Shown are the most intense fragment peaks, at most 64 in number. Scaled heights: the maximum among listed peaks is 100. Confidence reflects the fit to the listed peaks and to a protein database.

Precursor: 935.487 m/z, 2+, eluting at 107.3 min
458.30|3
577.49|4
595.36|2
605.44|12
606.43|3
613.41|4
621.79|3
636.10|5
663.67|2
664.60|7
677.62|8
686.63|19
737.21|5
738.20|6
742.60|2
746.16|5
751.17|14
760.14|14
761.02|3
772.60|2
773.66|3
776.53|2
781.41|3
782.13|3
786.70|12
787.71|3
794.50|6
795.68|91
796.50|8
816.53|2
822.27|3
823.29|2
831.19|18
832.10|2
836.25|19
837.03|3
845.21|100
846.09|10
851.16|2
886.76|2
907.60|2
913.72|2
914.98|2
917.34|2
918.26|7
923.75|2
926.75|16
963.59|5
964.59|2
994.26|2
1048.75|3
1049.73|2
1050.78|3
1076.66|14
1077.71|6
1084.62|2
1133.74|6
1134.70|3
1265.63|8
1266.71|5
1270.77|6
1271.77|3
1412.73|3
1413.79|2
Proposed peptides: {"RSTIFPNFIGHTFAVY": "very high"}
Molecular formula: C90H128N22O22; Calculated mass: 1868.9574 Da; Share of listed intensity explained: 74%; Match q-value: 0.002; Protein match: Small ribosomal subunit protein uS19 (rpsS, A6QJ88); Position in protein: 37-52; Measured neutral mass: 1868.959 Da; Cleavage: one end was not made by the enzyme; Order not shown by the fragments: R1-I4, P6-N7
What each peak is: 458.30 -> b4; 577.49 -> a5; 605.44 -> b5; 606.43 -> b5 isotope; 677.62 -> b12-H2O++; 686.63 -> b12++; 751.17 -> b13-H2O++; 760.14 -> b13++; 786.70 -> b14-H2O++; 794.50 -> y7; 795.68 -> b14++; 816.53 -> b7; 836.25 -> b15-H2O++; 845.21 -> b15++; 926.75 -> prec-H2O++; 963.59 -> b8; 964.59 -> b8 isotope; 1076.66 -> b9; 1077.71 -> b9 isotope; 1133.74 -> b10; 1134.70 -> b10 isotope; 1265.63 -> y11; 1266.71 -> y11 isotope; 1270.77 -> b11; 1271.77 -> b11 isotope; 1412.73 -> y12; 1413.79 -> y12 isotope

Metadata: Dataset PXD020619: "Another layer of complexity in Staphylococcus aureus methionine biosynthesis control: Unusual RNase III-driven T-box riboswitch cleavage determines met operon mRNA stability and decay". This sample is of Staphylococcus aureus subsp. aureus str. Newman origin. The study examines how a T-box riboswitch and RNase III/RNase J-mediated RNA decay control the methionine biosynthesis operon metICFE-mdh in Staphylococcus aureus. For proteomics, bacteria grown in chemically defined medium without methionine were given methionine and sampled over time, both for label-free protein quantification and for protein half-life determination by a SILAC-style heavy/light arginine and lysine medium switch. Protease: trypsin. Fragmentation used: CID. Fragment m/z values are accurate only to about 0.5.